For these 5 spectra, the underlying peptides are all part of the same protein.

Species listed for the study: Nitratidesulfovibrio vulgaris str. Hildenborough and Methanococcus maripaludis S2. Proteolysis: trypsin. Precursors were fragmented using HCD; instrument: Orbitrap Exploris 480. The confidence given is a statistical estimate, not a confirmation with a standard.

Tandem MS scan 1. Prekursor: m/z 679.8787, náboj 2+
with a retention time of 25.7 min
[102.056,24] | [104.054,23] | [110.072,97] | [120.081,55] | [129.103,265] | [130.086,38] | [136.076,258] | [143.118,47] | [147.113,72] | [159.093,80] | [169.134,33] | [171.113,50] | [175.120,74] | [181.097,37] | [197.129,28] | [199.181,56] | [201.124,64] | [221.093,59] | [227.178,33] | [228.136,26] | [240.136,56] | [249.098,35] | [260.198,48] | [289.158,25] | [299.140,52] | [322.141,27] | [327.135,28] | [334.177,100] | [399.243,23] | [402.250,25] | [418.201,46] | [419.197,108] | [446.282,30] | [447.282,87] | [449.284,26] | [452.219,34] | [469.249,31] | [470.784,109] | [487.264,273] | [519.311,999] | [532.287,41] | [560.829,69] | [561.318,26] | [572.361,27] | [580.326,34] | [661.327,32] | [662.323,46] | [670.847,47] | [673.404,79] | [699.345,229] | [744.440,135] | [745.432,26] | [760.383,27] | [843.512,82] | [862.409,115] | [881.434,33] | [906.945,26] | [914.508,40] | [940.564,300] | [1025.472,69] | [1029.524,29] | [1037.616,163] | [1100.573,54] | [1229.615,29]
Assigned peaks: 136.08 (imm(Y)), 143.12 (internal-VA-CO), 169.13 (internal-PV-CO), 171.11 (internal-VA), 175.12 (y1), 197.13 (internal-PV), 221.09 (b2), 228.14 (internal-AVG), 322.14 (b3), 402.25 (y4), 419.20 (b4), 470.78 (y10²⁺), 519.31 (y11²⁺), 560.83 (y12-H2O²⁺), 561.32 (y12-NH3²⁺), 572.36 (y6), 673.40 (y7), 744.44 (y8), 843.51 (y9), 940.56 (y10), 1037.62 (y11)
Likeliest peptide: YGTPPVATAVGGLR
Reliability: 0.99
Could also be: nothing close

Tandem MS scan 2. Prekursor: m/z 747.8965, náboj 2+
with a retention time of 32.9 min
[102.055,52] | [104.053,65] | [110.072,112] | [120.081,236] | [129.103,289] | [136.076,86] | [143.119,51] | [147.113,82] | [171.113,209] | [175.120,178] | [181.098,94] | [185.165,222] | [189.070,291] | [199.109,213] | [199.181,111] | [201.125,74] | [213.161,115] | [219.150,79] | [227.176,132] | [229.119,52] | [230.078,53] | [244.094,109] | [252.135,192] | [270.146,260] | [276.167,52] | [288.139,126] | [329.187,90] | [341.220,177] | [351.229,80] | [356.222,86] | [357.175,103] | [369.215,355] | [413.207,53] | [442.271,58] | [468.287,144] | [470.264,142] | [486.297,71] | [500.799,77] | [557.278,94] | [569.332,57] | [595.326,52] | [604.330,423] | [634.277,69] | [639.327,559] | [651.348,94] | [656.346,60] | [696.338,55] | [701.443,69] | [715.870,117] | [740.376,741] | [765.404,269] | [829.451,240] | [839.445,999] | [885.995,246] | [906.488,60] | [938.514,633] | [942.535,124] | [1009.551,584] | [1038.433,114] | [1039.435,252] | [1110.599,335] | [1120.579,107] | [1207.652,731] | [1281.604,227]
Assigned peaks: 104.05 (imm(M)), 120.08 (imm(F)), 136.08 (imm(Y)), 143.12 (internal-AV-CO), 171.11 (internal-AV), 175.12 (y1), 181.10 (internal-PT-H2O), 189.07 (b2), 199.11 (internal-PT), 201.13 (internal-VT), 252.14 (internal-PTA-H2O), 270.15 (internal-PTA), 288.14 (b3), 369.22 (internal-VPTA), 468.29 (internal-PTAVV), 557.28 (b6), 569.33 (internal-PTAVVT), 595.33 (y11-H2O²⁺), 604.33 (y11²⁺), 639.33 (y5), 656.35 (b7), 740.38 (y6), 839.45 (y7), 938.51 (y8), 1009.55 (y9), 1110.60 (y10), 1207.65 (y11)
Likeliest peptide: MGVPTAVVTPFYGR
Reliability: 0.99
Could also be: nothing close

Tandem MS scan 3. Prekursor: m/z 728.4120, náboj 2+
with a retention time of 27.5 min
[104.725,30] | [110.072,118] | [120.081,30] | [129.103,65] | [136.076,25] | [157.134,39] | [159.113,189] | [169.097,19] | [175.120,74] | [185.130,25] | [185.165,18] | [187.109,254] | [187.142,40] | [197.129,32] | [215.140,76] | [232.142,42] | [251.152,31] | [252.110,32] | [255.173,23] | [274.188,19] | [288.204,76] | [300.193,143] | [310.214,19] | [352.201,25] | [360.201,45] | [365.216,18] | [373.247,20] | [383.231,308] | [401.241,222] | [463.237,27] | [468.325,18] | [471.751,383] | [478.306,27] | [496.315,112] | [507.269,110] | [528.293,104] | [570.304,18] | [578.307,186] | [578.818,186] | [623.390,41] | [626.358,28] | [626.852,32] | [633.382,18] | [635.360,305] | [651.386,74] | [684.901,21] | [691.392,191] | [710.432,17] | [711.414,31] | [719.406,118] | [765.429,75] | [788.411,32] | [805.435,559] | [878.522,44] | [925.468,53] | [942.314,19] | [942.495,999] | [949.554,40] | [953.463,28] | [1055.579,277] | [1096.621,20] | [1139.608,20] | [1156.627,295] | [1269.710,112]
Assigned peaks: 110.07 (imm(H)), 120.08 (imm(F)), 157.13 (internal-LA-CO), 159.11 (a2), 169.10 (b2-H2O), 175.12 (y1), 185.13 (internal-LA), 187.11 (b2), 197.13 (internal-LT-H2O), 215.14 (internal-LT), 232.14 (y2), 251.15 (internal-IH), 252.11 (internal-HN), 300.19 (b3), 352.20 (internal-TIH), 360.20 (y3), 373.25 (a4), 383.23 (b4-H2O), 401.24 (b4), 463.24 (y8-NH3²⁺), 471.75 (y8²⁺), 496.32 (b5-H2O), 507.27 (y4), 528.29 (y9²⁺), 570.30 (y10-NH3²⁺), 578.31 (y5), 578.82 (y10²⁺), 623.39 (a6), 626.36 (y11-H2O²⁺), 626.85 (y11-NH3²⁺), 635.36 (y11²⁺), 651.39 (b6), 684.90 (y12²⁺), 691.39 (y6), 719.41 (precursor-H2O²⁺), 765.43 (b7), 788.41 (y7-NH3), 805.44 (y7), 878.52 (b8), 925.47 (y8-NH3), 942.50 (y8), 949.55 (b9), 1055.58 (y9), 1096.62 (b10), 1139.61 (y10-NH3), 1156.63 (y10), 1269.71 (y11)
Likeliest peptide: SVLTIHNLAFQGR
Reliability: 0.99
Could also be: nothing close

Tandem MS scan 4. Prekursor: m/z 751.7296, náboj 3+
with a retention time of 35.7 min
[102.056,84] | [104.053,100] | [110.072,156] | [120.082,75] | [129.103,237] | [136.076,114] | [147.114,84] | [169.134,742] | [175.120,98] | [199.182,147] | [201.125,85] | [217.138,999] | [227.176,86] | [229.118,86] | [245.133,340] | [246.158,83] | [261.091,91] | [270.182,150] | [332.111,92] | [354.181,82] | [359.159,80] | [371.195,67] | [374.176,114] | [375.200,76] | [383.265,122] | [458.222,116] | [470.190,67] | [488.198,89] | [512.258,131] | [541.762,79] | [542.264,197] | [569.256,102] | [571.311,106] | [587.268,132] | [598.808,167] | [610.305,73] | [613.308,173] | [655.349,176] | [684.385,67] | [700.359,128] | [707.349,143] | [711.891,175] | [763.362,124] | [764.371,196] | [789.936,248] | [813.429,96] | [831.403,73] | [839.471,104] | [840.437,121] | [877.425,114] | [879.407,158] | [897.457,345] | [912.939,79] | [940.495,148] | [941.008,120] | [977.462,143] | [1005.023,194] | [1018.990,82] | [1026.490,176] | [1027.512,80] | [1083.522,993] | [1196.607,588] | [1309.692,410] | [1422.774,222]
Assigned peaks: 102.06 (imm(E)), 104.05 (imm(M)), 110.07 (imm(H)), 175.12 (y1), 199.18 (internal-II-CO), 217.14 (a2), 227.18 (internal-II), 245.13 (b2), 246.16 (y2), 261.09 (internal-ME), 270.18 (internal-GVI), 332.11 (internal-ESD), 359.16 (internal-SDVG), 371.20 (internal-DVGV), 374.18 (b3), 375.20 (y3), 383.27 (internal-GVII), 512.26 (y4), 542.26 (y10²⁺), 598.81 (y11²⁺), 613.31 (y5), 655.35 (y12²⁺), 711.89 (y13²⁺), 789.94 (y15²⁺), 831.40 (b8), 839.47 (y16²⁺), 840.44 (y7), 897.46 (y8), 940.50 (y18²⁺), 1005.02 (y19²⁺), 1083.52 (y10), 1196.61 (y11), 1309.69 (y12), 1422.77 (y13)
Likeliest peptide: LMESDVGVIILGEGNLTHEAR
Reliability: 0.99
Could also be: nothing close
Probably mixed in: IDENIFRQEGWHIDAETADGPWNYK/4 at m/z 751.86, with 147.11 (y1), 229.12 (b2), 610.31 (y4), 707.35 (y5), 764.37 (y6), 879.41 (y7)

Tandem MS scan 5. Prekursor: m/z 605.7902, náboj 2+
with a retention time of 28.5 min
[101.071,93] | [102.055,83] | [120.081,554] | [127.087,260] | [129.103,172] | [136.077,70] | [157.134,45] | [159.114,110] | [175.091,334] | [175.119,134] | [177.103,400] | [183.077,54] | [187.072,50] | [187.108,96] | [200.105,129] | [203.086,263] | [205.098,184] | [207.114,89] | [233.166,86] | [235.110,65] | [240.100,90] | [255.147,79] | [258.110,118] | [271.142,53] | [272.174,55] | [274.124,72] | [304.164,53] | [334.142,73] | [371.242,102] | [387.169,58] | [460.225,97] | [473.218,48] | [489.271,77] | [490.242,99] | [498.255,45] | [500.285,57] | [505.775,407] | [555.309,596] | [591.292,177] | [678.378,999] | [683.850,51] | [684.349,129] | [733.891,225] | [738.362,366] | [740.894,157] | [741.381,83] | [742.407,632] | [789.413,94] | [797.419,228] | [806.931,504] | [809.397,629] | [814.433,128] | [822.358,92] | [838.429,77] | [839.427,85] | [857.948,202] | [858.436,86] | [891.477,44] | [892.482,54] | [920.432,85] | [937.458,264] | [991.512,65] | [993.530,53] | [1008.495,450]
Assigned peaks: 101.07 (imm(Q)), 102.06 (imm(E)), 120.08 (imm(F)), 175.09 (a2), 175.12 (y1), 203.09 (b2), 271.14 (internal-AQA), 274.12 (b3), 304.16 (y2), 460.23 (y7-H2O²⁺), 473.22 (b5), 490.24 (y3), 591.29 (y4), 738.36 (y5), 809.40 (y6), 920.43 (y7-NH3), 937.46 (y7), 1008.50 (y8)
Likeliest peptide: AMAQAFTWER
Reliability: 0.99
Could also be: nothing close
Probably mixed in: GFEQFVVGRPAEEVPR/3 at m/z 606.32, with 205.10 (b2), 272.17 (y2), 334.14 (b3), 371.24 (y3), 500.29 (y4), 797.42 (y7)

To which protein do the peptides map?
Glycogen synthase (glgA, Q729V4, Nitratidesulfovibrio vulgaris).

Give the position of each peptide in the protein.
MGVPTAVVTPFYGR (35-48), SVLTIHNLAFQGR (165-177), LMESDVGVIILGEGNLTHEAR (325-345), YGTPPVATAVGGLR (397-410), AMAQAFTWER (459-468).

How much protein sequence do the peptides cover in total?
15%, that is 72 of 489 residues.